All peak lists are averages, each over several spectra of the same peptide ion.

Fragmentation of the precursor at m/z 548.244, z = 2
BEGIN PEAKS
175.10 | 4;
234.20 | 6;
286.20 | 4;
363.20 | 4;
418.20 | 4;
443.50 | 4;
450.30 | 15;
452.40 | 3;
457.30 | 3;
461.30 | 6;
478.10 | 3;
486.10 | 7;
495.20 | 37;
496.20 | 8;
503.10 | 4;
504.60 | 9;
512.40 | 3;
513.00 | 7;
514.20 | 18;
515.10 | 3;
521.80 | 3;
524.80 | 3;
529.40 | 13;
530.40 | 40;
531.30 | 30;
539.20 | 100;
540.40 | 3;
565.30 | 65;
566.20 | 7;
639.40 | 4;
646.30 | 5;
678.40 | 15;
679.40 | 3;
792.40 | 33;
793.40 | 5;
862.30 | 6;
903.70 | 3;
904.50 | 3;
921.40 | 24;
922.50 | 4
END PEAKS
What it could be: {"SSENIDSESK": "99%"}
Mods: none; Share of listed intensity explained: 71%; Bond coverage: 8 of 9; From protein: Putative ribosome biogenesis protein C8F11.04 (SPAC8F11.04, Q9UT32); Location: 29-38; Protein's organism: Schizosaccharomyces pombe; Order not fixed by the main ion series: S9-K10
What each peak is:
b2 175.10
y2 234.20
b3-18 286.20
y3 363.20
b4 418.20
y4 450.30
y8(2+) 461.30
y9(2+) 504.60
b5-17 514.20
b5-17 M+1 515.10
b5 531.30
precursor-18(2+) 539.20
y5 565.30
y5 M+1 566.20
b6 646.30
y6 678.40
y6 M+1 679.40
y7 792.40
y7 M+1 793.40
b8 862.30
y8 921.40
y8 M+1 922.50

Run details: Organism: Schizosaccharomyces pombe. Fragmented using CID. Expect fragment mass errors of up to 0.5 m/z.